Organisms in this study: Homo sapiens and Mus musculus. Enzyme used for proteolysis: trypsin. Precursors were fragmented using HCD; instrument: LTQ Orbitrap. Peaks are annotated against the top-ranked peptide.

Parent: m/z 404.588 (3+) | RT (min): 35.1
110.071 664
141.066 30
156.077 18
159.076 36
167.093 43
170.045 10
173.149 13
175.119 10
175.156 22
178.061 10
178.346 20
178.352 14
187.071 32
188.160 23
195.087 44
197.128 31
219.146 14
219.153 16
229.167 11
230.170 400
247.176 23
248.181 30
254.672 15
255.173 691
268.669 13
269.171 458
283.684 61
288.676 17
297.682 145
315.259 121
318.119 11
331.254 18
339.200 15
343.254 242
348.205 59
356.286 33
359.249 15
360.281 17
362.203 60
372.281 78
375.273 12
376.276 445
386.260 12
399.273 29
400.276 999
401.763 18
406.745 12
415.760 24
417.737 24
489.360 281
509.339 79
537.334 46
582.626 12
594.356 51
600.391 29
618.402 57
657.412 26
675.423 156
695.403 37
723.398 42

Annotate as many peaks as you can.
imm H (110.071); internal-GE-CO (159.076); internal-GH-CO (167.093); internal-GE (187.071); internal-GH (195.087); whole tag (230.170); b3^2+ (269.171); b4-H2O^2+ (288.676); b4^2+ (297.682); a1 (315.259); b1 (343.254); y1-NH3 (359.249); b5^2+ (362.203); a2 (372.281); y1 (376.276); b2 (400.276); y5^2+ (406.745); y2 (489.360); a3 (509.339); b3 (537.334); b4 (594.356); y3-H2O (600.391); y3 (618.402); y4-H2O (657.412); y4 (675.423); a5 (695.403); b5 (723.398)

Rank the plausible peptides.
1) (tmt)-LGHGELK(tmt) (prob. 0.90)
2) (tmt)-IGHGELK(tmt) (prob. 0.05)